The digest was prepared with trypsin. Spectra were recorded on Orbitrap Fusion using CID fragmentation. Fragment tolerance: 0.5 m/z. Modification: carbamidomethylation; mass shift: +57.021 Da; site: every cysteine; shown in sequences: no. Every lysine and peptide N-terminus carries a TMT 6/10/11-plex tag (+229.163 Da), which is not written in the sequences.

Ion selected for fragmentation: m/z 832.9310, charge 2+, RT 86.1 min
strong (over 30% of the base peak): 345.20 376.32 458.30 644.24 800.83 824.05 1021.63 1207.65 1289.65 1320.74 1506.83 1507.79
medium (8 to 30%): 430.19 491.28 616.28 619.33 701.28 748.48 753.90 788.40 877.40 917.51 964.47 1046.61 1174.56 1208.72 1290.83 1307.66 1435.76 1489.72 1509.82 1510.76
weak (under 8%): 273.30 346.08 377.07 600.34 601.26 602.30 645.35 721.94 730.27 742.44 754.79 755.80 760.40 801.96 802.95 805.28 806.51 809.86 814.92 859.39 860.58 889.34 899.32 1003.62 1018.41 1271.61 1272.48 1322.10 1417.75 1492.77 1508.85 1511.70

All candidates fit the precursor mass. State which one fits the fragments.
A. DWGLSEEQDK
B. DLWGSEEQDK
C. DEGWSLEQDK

DLWGSEEQDK, listed as B.

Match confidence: 99%
Peak annotations: 345.20 is b1, 376.32 is y1, 430.19 is a2 or y5-H2O++, 458.30 is b2, 491.28 is y2, 602.30 is y3-NH3, 616.28 is a3, 619.33 is y3, 644.24 is b3, 645.35 is b3 isotope, 701.28 is b4, 748.48 is y4, 760.40 is a5, 788.40 is b5, 824.05 is precursor-H2O++, 859.39 is y5-H2O, 860.58 is y5-NH3, 877.40 is y5, 917.51 is b6, 964.47 is y6, 1003.62 is y7-H2O, 1021.63 is y7, 1046.61 is b7, 1174.56 is b8, 1207.65 is y8, 1208.72 is y8 isotope, 1271.61 is b9-H2O, 1272.48 is b9-H2O isotope, 1289.65 is b9, 1290.83 is b9 isotope, 1320.74 is y9